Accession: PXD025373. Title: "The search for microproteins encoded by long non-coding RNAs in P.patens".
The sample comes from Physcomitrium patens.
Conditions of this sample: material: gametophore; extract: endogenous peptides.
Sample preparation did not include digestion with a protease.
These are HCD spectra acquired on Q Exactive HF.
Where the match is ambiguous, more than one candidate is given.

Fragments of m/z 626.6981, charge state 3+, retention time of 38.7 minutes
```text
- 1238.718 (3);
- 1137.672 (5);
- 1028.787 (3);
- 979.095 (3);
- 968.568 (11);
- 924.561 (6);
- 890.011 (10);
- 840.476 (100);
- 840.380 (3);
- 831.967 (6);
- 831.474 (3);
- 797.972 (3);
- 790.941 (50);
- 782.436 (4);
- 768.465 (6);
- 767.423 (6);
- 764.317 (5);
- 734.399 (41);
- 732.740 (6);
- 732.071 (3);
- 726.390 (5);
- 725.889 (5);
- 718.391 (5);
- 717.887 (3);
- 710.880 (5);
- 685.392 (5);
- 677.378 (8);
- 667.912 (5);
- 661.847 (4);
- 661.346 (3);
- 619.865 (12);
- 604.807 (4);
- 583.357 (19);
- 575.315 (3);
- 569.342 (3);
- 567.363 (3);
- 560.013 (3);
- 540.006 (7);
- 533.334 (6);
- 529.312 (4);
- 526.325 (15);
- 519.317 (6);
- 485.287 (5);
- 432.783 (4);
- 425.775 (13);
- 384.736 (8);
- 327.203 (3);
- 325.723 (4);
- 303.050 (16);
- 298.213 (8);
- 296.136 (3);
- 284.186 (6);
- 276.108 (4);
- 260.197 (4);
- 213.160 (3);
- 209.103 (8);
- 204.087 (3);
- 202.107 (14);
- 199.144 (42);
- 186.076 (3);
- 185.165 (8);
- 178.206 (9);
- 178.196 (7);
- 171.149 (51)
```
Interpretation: VVVINDTGGVKQASHLLK
Confidence in the match: very strong, 99%
Other candidates: -
Mods: none
Chemical formula: C83H144N24O25
Monoisotopic mass: 1877.0734 Da
Share of listed intensity explained: 61%
Bonds covered: 9 of 17
Order not shown by the fragments: G8-V10, K11-L16, L17-K18
Fragment ions:
840.476  y16²⁺
171.149  a2
790.941  y15²⁺
199.144  b2
734.399  y14²⁺
619.865  y12²⁺
890.011  y17²⁺
185.165  int. VI-CO
298.213  b3
677.378  y13²⁺
924.561  y8
831.967  y16-NH3²⁺
726.390  y14-NH3²⁺+i
1137.672  y11
725.889  y14-NH3²⁺
260.197  y2
782.436  y15-NH3²⁺
213.160  int. VI
1238.718  y12
327.203  int. VIN
296.136  int. ASH
831.474  y16-H2O²⁺
569.342  y11²⁺